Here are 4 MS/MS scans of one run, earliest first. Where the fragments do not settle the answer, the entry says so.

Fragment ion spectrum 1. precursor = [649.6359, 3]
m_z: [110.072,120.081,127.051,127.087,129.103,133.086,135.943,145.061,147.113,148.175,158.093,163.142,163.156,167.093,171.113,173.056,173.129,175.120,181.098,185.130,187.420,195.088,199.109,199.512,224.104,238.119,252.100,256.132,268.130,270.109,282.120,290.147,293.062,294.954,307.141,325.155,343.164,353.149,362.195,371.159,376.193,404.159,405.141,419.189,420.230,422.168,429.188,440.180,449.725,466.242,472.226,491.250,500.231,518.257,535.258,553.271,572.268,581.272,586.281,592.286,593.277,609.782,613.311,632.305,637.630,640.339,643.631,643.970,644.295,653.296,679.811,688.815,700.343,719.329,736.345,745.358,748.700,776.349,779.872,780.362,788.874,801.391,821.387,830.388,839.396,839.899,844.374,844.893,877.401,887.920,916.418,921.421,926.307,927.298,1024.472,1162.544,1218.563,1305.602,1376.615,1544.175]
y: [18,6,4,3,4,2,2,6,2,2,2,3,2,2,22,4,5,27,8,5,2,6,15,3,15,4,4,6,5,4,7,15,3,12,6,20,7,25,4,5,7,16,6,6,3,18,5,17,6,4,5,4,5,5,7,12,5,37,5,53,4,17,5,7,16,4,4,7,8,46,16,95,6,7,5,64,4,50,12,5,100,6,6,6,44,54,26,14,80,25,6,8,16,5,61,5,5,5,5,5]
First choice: N[Deamidated]GPTSLASGHFTGSNVEDR
How sure: 99%
Modifications: deamidation on N1 | Mass error: +4.8 ppm | Explained intensity: 77% | Neutral mass: 1945.886 Da
Peak identities:
| m/z | ion |
|---|---|
| 110.072 | immonium H |
| 120.081 | immonium F |
| 145.061 | a2 |
| 158.093 | y1-NH3 |
| 167.093 | GH-CO internal |
| 171.113 | PT-CO internal |
| 173.056 | b2 |
| 175.120 | y1 |
| 181.098 | PT-H2O internal |
| 185.130 | LA internal |
| 195.088 | GH internal |
| 199.109 | PT internal |
| 252.100 | b3-H2O |
| 270.109 | b3 |
| 282.120 | SGH internal |
| 290.147 | y2 |
| 343.164 | a4 |
| 353.149 | b4-H2O |
| 371.159 | b4 |
| 419.189 | y3 |
| 429.188 | SGHF internal |
| 440.180 | b5-H2O |
| 518.257 | y4 |
| 553.271 | b6-H2O |
| 572.268 | y10-H2O(2+) |
| 581.272 | y10(2+) |
| 586.281 | b12(2+) |
| 592.286 | y17(3+) |
| 609.782 | y11(2+) |
| 632.305 | y5 |
| 643.631 | p-H2O(3+) |
| 643.970 | p-NH3(3+) |
| 644.295 | y12-H2O(2+) |
| 653.296 | y12(2+) |
| 679.811 | y13-H2O(2+) |
| 688.815 | y13(2+) |
| 719.329 | y6 |
| 736.345 | y14-H2O(2+) |
| 745.358 | y14(2+) |
| 776.349 | y7 |
| 779.872 | y15-H2O(2+) |
| 780.362 | y15-NH3(2+) |
| 788.874 | y15(2+) |
| 830.388 | y16-H2O(2+) |
| 839.396 | y16(2+) |
| 839.899 | y16(2+) M+1 |
| 877.401 | y8 |
| 887.920 | y17(2+) |
| 916.418 | y18(2+) |
| 1024.472 | y9 |
| 1218.563 | y11 |
| 1305.602 | y12 |
| 1376.615 | y13 |

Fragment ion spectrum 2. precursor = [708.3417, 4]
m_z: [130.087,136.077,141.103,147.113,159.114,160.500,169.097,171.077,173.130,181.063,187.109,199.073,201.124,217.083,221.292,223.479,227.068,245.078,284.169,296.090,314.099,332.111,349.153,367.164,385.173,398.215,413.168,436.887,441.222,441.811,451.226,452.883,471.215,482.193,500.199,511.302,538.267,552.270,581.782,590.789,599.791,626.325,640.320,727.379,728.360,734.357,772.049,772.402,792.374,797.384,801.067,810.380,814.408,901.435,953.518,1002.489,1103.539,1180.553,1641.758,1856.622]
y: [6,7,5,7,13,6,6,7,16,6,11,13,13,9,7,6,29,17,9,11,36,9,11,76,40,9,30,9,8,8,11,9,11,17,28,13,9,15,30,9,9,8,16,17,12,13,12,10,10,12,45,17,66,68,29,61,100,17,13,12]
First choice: EDSVSLN[Deamidated]GNHSVLSSTVTTSSTDLNHK
How sure: 75%
Close rivals: EDSVSLNGN[Deamidated]HSVLSSTVTTSSTDLNHK (confidence 15%)
Neutral mass: 2829.338 Da
Peak identities, taking the likeliest candidate:
| m/z | ion |
|---|---|
| 130.087 | y1-NH3 |
| 147.113 | y1 |
| 159.114 | SV-CO internal |
| 169.097 | SV-H2O internal |
| 173.130 | SL-CO internal |
| 187.109 | SV internal |
| 201.124 | SL internal |
| 217.083 | a2 |
| 227.068 | b2-H2O |
| 245.078 | b2 |
| 284.169 | y2 |
| 314.099 | b3-H2O |
| 332.111 | b3 |
| 398.215 | y3 |
| 413.168 | b4-H2O |
| 451.226 | y8(2+) |
| 500.199 | b5-H2O |
| 511.302 | y4 |
| 552.270 | y10(2+) |
| 626.325 | y5 |
| 727.379 | y6 |
| 797.384 | y7-NH3 |
| 814.408 | y7 |
| 901.435 | y8 |
| 1002.489 | y9 |
| 1103.539 | y10 |

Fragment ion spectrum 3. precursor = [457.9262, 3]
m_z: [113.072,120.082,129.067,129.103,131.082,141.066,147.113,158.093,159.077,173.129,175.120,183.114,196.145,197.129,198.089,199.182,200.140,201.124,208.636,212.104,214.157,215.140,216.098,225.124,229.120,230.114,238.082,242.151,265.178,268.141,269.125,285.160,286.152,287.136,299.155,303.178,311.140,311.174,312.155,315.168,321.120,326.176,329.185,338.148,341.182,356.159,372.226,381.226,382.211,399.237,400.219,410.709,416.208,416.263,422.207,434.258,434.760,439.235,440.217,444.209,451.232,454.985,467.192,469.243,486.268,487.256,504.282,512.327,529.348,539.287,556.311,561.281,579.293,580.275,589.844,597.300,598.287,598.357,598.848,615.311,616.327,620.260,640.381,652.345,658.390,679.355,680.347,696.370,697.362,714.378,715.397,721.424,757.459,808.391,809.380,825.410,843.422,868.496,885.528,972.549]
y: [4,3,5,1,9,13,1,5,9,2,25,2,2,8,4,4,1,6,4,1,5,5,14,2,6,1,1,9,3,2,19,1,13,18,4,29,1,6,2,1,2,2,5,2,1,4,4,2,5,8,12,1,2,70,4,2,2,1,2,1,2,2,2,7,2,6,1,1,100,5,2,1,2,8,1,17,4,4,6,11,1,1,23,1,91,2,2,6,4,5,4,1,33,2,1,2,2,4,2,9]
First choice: GTQLSQVEILQR
How sure: 99%
Modifications: none | Mass error: +3.6 ppm | Explained intensity: 83% | Neutral mass: 1370.757 Da
Peak identities:
| m/z | ion |
|---|---|
| 131.082 | a2 |
| 141.066 | b2-H2O |
| 158.093 | y1-NH3 |
| 159.077 | b2 |
| 173.129 | LS-CO internal |
| 175.120 | y1 |
| 183.114 | LS-H2O internal |
| 198.089 | SQ-H2O internal |
| 201.124 | LS internal |
| 208.636 | y3(2+) |
| 212.104 | TQ-H2O internal |
| 214.157 | QL-CO internal |
| 216.098 | SQ internal |
| 229.120 | VE internal |
| 230.114 | TQ internal |
| 242.151 | QL internal |
| 265.178 | y4(2+) |
| 269.125 | b3-H2O |
| 286.152 | y2-NH3 |
| 287.136 | b3 |
| 303.178 | y2 |
| 311.174 | QLS-H2O internal |
| 315.168 | SQV internal |
| 329.185 | QLS internal |
| 372.226 | a4 |
| 382.211 | b4-H2O |
| 399.237 | y3-NH3 |
| 400.219 | b4 |
| 416.263 | y3 |
| 434.258 | y7-H2O(2+) |
| 434.760 | y7-H2O(2+) M+1 |
| 444.209 | SQVE internal |
| 469.243 | b5-H2O |
| 487.256 | b5 |
| 529.348 | y4 |
| 597.300 | b6-H2O |
| 598.287 | b6-NH3 |
| 615.311 | b6 |
| 640.381 | y5-H2O |
| 658.390 | y5 |
| 696.370 | b7-H2O |
| 714.378 | b7 |
| 757.459 | y6 |
| 825.410 | b8-H2O |
| 843.422 | b8 |
| 868.496 | y7-NH3 |
| 972.549 | y8 |

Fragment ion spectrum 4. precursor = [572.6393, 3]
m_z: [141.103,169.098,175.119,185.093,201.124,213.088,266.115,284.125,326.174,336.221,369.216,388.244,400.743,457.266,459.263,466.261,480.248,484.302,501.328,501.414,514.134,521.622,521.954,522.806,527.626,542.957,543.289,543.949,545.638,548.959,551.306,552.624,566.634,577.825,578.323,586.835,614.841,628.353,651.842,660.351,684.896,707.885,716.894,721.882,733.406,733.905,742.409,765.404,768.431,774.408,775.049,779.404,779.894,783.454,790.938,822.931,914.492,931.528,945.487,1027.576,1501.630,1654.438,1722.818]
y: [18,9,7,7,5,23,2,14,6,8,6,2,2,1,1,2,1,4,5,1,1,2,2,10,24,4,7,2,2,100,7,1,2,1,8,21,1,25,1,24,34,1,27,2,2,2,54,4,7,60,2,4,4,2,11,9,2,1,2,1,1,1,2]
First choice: APDLM[Oxidation]QIMEAVLGRR
How sure: 99%
Modifications: oxidation on M5 | Mass error: +6.0 ppm | Explained intensity: 85% | Neutral mass: 1714.896 Da
Peak identities:
| m/z | ion |
|---|---|
| 141.103 | a2 |
| 169.098 | b2 |
| 175.119 | y1 |
| 185.093 | PD-CO internal |
| 213.088 | PD internal |
| 266.115 | b3-H2O |
| 284.125 | b3 |
| 326.174 | PDL internal |
| 336.221 | y6(2+) |
| 388.244 | y3 |
| 400.743 | y7(2+) |
| 466.261 | y8(2+) |
| 480.248 | b5-CH4SO |
| 484.302 | y4-NH3 |
| 501.328 | y4 |
| 522.806 | y9(2+) |
| 548.959 | y14(3+) |
| 551.306 | p-CH4SO(3+) |
| 566.634 | p-H2O(3+) |
| 577.825 | y10-H2O(2+) |
| 578.323 | y10-NH3(2+) |
| 586.835 | y10(2+) |
| 628.353 | y11-CH4SO(2+) |
| 651.842 | y11-NH3(2+) |
| 660.351 | y11(2+) |
| 684.896 | y12-CH4SO(2+) |
| 707.885 | y12-H2O(2+) |
| 716.894 | y12(2+) |
| 742.409 | y13-CH4SO(2+) |
| 765.404 | y13-H2O(2+) |
| 774.408 | y13(2+) |
| 783.454 | y7-NH3 |
| 790.938 | y14-CH4SO(2+) |
| 822.931 | y14(2+) |
| 914.492 | y8-NH3 |
| 1027.576 | y9-NH3 |

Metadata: The analysed material came from Homo sapiens. Proteins were proteolysed with trypsin. Ions fragmented via HCD.